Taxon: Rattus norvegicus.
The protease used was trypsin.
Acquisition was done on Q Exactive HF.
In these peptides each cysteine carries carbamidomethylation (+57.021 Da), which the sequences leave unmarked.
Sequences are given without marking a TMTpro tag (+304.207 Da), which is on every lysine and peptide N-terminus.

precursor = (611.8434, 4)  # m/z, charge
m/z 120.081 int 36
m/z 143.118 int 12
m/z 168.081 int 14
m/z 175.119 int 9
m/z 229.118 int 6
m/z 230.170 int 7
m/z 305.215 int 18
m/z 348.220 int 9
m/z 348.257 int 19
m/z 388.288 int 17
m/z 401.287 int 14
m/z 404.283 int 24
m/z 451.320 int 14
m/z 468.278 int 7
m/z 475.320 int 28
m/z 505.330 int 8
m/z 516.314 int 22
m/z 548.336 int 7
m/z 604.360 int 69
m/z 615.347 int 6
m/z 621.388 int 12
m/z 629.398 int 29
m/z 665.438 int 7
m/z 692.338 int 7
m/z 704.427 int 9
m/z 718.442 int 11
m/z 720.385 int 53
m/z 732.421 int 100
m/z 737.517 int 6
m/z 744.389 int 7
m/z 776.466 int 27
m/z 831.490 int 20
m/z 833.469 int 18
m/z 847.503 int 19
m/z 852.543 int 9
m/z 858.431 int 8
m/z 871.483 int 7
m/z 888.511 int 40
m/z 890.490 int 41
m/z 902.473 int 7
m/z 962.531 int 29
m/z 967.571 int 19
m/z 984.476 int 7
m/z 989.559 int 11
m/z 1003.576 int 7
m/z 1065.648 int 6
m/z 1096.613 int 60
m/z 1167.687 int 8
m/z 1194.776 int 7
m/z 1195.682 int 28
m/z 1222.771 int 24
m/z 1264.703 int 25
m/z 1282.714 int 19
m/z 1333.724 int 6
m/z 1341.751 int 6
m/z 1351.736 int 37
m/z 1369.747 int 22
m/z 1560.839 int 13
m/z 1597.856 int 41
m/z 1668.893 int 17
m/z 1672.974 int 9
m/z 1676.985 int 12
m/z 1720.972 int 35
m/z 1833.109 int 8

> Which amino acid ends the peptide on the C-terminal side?
Arginine, R.

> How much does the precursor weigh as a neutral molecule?
2443.344 Da, from (m/z − 1.00728) × 4.

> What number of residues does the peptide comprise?
The peptide has 16 residues.

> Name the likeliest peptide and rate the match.
KN(+0.98)DEVSSLDAFLDLIR
Confidence: 0.99

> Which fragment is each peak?
120.081 -> imm. F | 175.119 -> y1 | 305.215 -> cleaved tag | 401.287 -> y3 | 516.314 -> y4 | 629.398 -> y5 | 737.517 -> b1 | 776.466 -> y6 | 847.503 -> y7 | 852.543 -> b2 | 962.531 -> y8 | 967.571 -> b3 | 1096.613 -> b4 | 1167.687 -> a5 | 1195.682 -> b5 | 1264.703 -> b6-H2O | 1282.714 -> b6 | 1341.751 -> a7 | 1351.736 -> b7-H2O | 1369.747 -> b7 | 1597.856 -> b9 | 1668.893 -> b10